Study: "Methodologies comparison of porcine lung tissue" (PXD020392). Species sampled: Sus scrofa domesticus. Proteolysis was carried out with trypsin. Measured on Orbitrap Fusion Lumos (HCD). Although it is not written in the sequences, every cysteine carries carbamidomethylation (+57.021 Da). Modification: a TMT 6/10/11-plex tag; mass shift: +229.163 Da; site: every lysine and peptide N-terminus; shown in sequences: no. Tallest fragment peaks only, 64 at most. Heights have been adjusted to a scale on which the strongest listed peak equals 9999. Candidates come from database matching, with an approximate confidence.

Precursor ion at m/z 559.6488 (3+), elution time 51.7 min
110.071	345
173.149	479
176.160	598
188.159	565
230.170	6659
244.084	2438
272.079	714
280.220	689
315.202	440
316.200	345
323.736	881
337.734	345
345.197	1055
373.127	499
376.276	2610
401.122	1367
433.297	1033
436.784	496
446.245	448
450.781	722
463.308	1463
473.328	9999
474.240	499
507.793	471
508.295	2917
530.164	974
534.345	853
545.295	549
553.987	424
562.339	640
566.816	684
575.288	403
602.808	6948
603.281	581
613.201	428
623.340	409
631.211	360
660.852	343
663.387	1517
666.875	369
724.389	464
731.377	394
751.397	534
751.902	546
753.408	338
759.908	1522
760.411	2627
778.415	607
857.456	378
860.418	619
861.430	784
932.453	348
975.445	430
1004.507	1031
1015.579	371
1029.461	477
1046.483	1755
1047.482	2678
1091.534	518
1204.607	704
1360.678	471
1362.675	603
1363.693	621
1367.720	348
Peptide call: DEEKEDPK
Conf.: almost certain, 99%
Chemical formula: C64[13C]12H124N13[15N]3O25
Theoretical neutral mass: 1675.9237 Da
Share of listed intensity explained: 43%
From protein: Nucleosome assembly protein 1 like 1 (NAP1L1, F1SGD7)
Residues: 158-165
Protein's organism: Sus scrofa
Observed mass: 1675.925 Da
Ions assigned:
110.071	345 "none"
173.149	479 "none"
176.160	598 "none"
188.159	565 "none"
230.170	6659 "tag ion"
244.084	2438 "none"
272.079	714 "none"
280.220	689 "none"
315.202	440 "none"
316.200	345 "none"
323.736	881 "none"
337.734	345 "none"
345.197	1055 "b1+"
373.127	499 "none"
376.276	2610 "y1+"
401.122	1367 "none"
433.297	1033 "none"
436.784	496 "none"
446.245	448 "a2+"
450.781	722 "none"
463.308	1463 "none"
473.328	9999 "y2+"
474.240	499 "b2+"
507.793	471 "none"
508.295	2917 "none"
530.164	974 "none"
534.345	853 "none"
545.295	549 "b5++"
553.987	424 "none"
562.339	640 "none"
566.816	684 "none"
575.288	403 "a3+"
602.808	6948 "b6++"
603.281	581 "b3+"
613.201	428 "none"
623.340	409 "none"
631.211	360 "none"
660.852	343 "none"
663.387	1517 "none"
666.875	369 "y7++"
724.389	464 "none"
731.377	394 "int EKED"
751.397	534 "none"
751.902	546 "none"
753.408	338 "none"
759.908	1522 "none"
760.411	2627 "none"
778.415	607 "none"
857.456	378 "none"
860.418	619 "none"
861.430	784 "none"
932.453	348 "none"
975.445	430 "none"
1004.507	1031 "none"
1015.579	371 "none"
1029.461	477 "none"
1046.483	1755 "none"
1047.482	2678 "none"
1091.534	518 "none"
1204.607	704 "b6+"
1360.678	471 "none"
1362.675	603 "none"
1363.693	621 "none"
1367.720	348 "none"